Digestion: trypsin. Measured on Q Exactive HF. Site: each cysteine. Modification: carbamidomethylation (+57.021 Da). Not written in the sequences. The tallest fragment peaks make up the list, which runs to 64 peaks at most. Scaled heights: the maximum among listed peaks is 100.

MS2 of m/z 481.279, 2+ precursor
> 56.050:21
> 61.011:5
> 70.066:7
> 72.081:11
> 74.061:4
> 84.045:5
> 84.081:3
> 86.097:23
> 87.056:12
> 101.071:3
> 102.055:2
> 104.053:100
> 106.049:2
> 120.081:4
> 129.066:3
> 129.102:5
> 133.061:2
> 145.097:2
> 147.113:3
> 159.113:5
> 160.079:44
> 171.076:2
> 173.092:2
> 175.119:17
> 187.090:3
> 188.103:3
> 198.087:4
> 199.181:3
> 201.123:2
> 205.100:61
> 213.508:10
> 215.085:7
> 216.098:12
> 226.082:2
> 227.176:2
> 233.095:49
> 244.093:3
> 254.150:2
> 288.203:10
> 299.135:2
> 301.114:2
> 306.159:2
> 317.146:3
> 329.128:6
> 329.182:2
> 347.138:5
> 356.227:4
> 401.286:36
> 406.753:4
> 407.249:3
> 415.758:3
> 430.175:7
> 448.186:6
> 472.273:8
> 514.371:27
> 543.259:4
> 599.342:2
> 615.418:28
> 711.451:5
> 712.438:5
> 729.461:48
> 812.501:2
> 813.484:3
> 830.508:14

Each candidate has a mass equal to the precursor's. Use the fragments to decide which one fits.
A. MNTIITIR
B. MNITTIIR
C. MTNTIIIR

Answer: C
Matching b and y ions: 6 for A, 5 for B and 11 for C.

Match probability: 0.99
Labelled peaks: {"M immonium": 104.053, "a2": 205.100, "b2": 233.095, "y6": 729.461, "y3": 401.286, "y5": 615.418, "y4": 514.371, "L/I immonium": 86.097, "y1": 175.119, "y7": 830.508, "N immonium": 87.056, "internal TN": 216.098, "y2": 288.203, "parent-H2O 2+": 472.273, "b2-H2O": 215.085, "b4-H2O": 430.175, "b4": 448.186, "b3-H2O": 329.128, "b3": 347.138, "y6-NH3": 712.438, "y6-H2O": 711.451, "y6-H2O 2+": 356.227, "T immonium": 74.061, "y7-H2O 2+": 406.753, "internal TN-H2O": 198.087, "b5-H2O": 543.259, "internal TN-CO": 188.103, "internal II-CO": 199.181, "y7 2+": 415.758, "y7-NH3": 813.484, "internal TNT": 317.146, "y7-NH3 2+": 407.249, "internal TNT-H2O": 299.135, "internal NTI": 329.182, "internal II": 227.176, "y7-H2O": 812.501}